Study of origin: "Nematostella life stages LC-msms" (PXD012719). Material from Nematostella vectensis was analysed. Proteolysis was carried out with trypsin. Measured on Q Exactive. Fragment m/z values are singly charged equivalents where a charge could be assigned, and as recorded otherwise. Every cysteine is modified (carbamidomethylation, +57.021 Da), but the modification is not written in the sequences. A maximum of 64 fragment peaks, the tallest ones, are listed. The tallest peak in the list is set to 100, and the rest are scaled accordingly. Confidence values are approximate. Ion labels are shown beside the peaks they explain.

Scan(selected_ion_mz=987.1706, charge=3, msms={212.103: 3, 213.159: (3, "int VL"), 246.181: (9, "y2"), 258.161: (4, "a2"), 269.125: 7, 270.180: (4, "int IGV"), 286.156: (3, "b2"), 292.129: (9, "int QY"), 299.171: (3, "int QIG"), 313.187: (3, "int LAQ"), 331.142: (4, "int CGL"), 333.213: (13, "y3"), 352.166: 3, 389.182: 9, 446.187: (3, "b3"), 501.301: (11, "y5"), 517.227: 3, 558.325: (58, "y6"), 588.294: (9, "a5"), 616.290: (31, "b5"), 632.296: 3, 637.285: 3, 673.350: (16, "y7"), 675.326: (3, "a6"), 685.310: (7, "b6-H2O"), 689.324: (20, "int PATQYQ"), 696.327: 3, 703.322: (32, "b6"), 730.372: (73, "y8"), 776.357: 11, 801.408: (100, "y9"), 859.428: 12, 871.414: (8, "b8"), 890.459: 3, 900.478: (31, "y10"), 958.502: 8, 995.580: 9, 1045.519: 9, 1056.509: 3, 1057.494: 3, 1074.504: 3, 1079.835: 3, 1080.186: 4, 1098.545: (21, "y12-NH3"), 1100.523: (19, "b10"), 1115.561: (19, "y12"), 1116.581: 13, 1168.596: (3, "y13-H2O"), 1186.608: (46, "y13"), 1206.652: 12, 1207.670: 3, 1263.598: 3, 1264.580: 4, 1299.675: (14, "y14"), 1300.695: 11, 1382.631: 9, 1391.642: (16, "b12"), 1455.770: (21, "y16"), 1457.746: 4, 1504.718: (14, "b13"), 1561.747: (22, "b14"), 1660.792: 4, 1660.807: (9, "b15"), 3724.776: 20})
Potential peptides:
1. WVCGLSPATQYQIGVLAQSVAGDGPASVK: 0.99
Calculated monoisotopic mass: 2958.4909 Da
Precursor error: -0.3 ppm
Intensity explained: 78%
Bonds covered: 20 of 28
Organism: Nematostella vectensis
Residues the ladder does not order: W1-V2, G4-L5, P7-A8, T9-Q10, Y11-Q12, Q18-S19, P25-A26, V28-K29